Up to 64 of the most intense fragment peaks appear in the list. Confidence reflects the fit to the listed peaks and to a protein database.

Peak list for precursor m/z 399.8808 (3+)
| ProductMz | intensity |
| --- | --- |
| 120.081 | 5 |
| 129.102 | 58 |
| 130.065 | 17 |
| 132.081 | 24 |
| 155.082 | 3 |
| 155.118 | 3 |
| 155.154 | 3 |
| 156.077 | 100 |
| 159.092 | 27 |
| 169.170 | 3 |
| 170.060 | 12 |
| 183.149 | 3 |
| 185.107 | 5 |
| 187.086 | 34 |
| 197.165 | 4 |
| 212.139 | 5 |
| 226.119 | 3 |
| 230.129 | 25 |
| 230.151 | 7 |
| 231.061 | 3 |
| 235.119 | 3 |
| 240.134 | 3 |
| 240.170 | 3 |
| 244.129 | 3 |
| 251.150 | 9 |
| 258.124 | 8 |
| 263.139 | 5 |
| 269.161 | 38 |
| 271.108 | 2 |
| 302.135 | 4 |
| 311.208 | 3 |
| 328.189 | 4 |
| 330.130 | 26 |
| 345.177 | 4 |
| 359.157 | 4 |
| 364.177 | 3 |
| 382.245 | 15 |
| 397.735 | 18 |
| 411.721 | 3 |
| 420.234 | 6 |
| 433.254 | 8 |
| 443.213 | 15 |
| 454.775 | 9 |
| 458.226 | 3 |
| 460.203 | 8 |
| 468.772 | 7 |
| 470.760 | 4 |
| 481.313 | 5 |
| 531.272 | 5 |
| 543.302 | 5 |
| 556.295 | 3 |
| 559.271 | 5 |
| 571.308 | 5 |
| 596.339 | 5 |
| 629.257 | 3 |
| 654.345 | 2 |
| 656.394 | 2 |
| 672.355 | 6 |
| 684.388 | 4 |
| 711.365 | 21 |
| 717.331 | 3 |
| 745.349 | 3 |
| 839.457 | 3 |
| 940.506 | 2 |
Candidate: AWTKDDVILH (secure)
Mods: none
Theoretical neutral mass: 1196.6190 Da
Bond coverage: 8 of 9
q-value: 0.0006
Species: Homo sapiens
Order not fixed by the main ion series: A1-W2
Assignments: {"156.077": "y1", "159.092": "Imm-W", "212.139": "internal TK-H2O", "230.129": "a2", "230.151": "internal TK", "231.061": "internal DD", "244.129": "internal KD", "251.150": "y2-H2O", "258.124": "b2", "269.161": "y2", "328.189": "internal DVI", "330.130": "internal DDV", "345.177": "internal TKD", "359.157": "internal KDD", "382.245": "y3", "411.721": "y7-NH3 2+", "420.234": "y7 2+", "443.213": "internal DDVI", "458.226": "internal KDDV", "460.203": "internal TKDD", "470.760": "y8 2+", "481.313": "y4", "596.339": "y5", "711.365": "y6", "839.457": "y7", "940.506": "y8"}

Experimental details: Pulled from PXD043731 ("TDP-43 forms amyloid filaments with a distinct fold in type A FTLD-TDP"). Sample organism: Homo sapiens. The study determines cryo-EM structures of assembled TDP-43 filaments from prefrontal cortex of individuals with type A FTLD-TDP. Mass spectrometry of the sarkosyl-insoluble, pronase-treated filament fraction was used to identify post-translational modifications of assembled TDP-43. The two runs are STAGE-tip fractions of chymotryptic digests; there is no control group. The digest was prepared with chymotrypsin. Spectra were acquired by HCD fragmentation; the instrument was Orbitrap Eclipse.